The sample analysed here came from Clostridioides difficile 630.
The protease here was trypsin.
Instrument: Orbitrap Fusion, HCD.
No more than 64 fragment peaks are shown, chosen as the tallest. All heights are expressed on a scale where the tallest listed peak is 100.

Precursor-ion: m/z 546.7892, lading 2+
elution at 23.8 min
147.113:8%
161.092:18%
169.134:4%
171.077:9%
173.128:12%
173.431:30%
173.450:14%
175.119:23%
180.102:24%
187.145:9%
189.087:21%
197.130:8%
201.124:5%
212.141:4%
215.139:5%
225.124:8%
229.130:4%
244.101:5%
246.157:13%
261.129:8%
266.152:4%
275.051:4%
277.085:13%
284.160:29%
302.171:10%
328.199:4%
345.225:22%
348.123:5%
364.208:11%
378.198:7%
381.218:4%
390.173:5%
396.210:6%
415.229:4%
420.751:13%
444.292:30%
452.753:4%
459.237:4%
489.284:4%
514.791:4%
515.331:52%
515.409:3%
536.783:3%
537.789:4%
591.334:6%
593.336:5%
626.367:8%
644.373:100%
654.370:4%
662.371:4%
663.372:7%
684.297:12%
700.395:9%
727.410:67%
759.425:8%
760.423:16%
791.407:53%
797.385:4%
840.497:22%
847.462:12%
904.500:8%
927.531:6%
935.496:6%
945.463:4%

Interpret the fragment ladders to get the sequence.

The neutral mass calculated from the precursor m/z 546.7892 and charge 2+ is 1091.564 Da.

y-ion series, C-terminus onward, starting at 19.018 (water plus a proton):
y1 175.119: +156.101 = R
y2 246.157: +71.038 = A
y3 345.225: +99.068 = V
y4 444.292: +99.067 = V
y5 515.331: +71.039 = A
y6 644.373: +129.042 = E
y7 791.407: +147.034 = M(+15.99)
y8 904.500: +113.093 = L/I
From the final y ion to the full peptide (MH+): 188.07 = a gap that may be G + M, or S + T (this step gives no order)

b ladder, read from the N-terminal end, beginning with a proton (1.007):
b2 189.087: +188.080 = a gap that may be G + M, or S + T (this step gives no order)
b3 302.171: +113.084 = L/I

Partial sequence: [188.080 Da]LM[+15.9949]EAVVAR. I and L are not distinguished.

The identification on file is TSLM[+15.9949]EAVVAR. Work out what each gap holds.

TS weighs 188.080, for the gap of 188.080.
Peptide mass: 1091.564 Da (calculated).

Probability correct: 99%
Labelled peaks:
ion	m/z
a2	161.092
b2-H2O	171.077
int. SL-CO	173.128
y1	175.119
b2	189.087
int. SL	201.124
y2-NH3	229.130
y2	246.157
int. LM[+15.9949]	261.129
int. M[+15.9949]E	277.085
b3-H2O	284.160
b3	302.171
y3-NH3	328.199
y3	345.225
int. M[+15.9949]EA	348.123
y7-CH4SO++	364.208
y7++	396.210
y8-CH4SO++	420.751
y4	444.292
y8++	452.753
p-CH4SO++	514.791
y5	515.331
p-H2O++	537.789
y6-H2O	626.367
y6	644.373
y7-CH4SO	727.410
y7	791.407
y8-CH4SO	840.497
y8	904.500
y9-CH4SO	927.531